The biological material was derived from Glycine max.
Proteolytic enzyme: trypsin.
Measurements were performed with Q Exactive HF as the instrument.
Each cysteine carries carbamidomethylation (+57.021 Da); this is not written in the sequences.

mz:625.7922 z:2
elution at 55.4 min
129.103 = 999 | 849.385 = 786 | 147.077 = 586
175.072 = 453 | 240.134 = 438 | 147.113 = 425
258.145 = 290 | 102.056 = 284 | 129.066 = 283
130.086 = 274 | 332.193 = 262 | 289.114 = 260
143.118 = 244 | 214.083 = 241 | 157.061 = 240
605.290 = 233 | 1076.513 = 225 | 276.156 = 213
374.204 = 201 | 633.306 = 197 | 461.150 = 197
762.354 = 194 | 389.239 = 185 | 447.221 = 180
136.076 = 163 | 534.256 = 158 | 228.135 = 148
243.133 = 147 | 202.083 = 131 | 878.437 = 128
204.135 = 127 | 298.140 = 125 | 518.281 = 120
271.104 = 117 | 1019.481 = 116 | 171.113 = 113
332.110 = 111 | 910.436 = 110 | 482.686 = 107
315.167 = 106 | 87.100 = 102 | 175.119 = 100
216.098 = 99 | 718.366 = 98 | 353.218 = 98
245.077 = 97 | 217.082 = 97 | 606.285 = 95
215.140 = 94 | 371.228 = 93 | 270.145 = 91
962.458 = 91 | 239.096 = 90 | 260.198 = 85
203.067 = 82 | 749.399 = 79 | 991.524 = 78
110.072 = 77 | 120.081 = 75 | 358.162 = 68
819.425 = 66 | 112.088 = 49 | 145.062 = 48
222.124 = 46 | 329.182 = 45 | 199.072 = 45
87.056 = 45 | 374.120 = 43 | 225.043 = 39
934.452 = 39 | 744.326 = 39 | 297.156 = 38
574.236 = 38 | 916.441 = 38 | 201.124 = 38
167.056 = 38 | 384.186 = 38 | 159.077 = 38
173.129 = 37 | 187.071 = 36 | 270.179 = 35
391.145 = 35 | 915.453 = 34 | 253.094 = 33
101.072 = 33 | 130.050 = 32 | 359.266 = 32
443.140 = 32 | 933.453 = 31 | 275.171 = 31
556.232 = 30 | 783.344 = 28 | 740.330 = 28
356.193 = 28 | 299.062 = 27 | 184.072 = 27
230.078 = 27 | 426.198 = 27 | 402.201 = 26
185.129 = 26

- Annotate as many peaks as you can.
  * 129.103 = y1-H2O
* 849.385 = y7
* 147.077 = a2
* 175.072 = b2
* 147.113 = y1
* 258.145 = y2-H2O
* 102.056 = Imm-E
* 130.086 = y1-NH3
* 289.114 = b4
* 214.083 = b3-H2O
* 157.061 = b2-H2O
* 1076.513 = y10
* 276.156 = y2
* 374.204 = a5
* 633.306 = y5
* 461.150 = internal SEDE
* 762.354 = y6
* 389.239 = y3
* 228.135 = internal GGL
* 202.083 = internal SGG
* 518.281 = y4
* 271.104 = b4-H2O
* 1019.481 = y9
* 332.110 = internal SED
* 315.167 = internal SGGL
* 371.228 = y3-H2O
* 962.458 = y8
* 358.162 = internal DEI
* 374.120 = internal EDE
* 384.186 = b5-H2O
* 184.072 = internal SGG-H2O
* 402.201 = b5

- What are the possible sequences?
  #1 SSGGLSEDEIEK	0.99